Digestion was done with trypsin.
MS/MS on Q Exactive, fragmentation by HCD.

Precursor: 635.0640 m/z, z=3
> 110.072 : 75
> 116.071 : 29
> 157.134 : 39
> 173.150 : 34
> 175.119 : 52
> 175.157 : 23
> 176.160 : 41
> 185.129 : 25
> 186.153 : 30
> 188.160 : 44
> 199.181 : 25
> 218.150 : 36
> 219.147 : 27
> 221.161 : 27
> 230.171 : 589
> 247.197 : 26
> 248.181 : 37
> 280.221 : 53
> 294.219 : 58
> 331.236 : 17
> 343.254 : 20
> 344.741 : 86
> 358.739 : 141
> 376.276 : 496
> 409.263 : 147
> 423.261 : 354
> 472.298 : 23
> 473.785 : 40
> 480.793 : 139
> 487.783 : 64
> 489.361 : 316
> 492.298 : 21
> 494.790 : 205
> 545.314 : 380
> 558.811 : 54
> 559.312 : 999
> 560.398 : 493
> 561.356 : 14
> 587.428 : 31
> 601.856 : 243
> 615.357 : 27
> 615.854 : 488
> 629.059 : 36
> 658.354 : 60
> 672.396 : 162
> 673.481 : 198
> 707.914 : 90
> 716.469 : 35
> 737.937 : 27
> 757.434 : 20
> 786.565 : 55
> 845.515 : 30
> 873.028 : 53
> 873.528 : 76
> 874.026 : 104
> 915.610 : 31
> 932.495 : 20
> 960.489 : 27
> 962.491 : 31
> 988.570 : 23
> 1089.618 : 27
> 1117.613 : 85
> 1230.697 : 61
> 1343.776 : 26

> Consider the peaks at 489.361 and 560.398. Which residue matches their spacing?
The gap comes to 71.037. The residue that fits is alanine (A), residue mass 71.037.

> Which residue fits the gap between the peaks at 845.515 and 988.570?
The observed gap, 143.055, agrees with the residue mass of glutamate (E) with methylation, 143.058.

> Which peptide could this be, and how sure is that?
[+229.1629]-K[+229.1629]EEE[+14.0157]ELIALK[+229.1629]
Reliability: 0.90

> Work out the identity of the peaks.
y(1) = 376.276; y(2) = 489.361; y(3) = 560.398; y(4) = 673.481; y(5) = 786.565; y(6) = 915.610; b(1) = 587.428; b(1)++ = 294.219; b(2) = 716.469; b(2)++ = 358.739; b(3) = 845.515; b(3)++ = 423.261; b(4) = 988.570; b(4)++ = 494.790; b(5) = 1117.613; b(5)++ = 559.312; b(6) = 1230.697; b(6)++ = 615.854; b(7) = 1343.776; b(7)++ = 672.396; b(8)++ = 707.914; a(5) = 1089.618; parent-H2O+++ = 629.059; IA-CO internal = 157.134; IA internal = 185.129; whole tag = 230.171

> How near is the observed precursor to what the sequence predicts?
Using the theoretical m/z of 635.0621, one obtains an error of +2.9 ppm.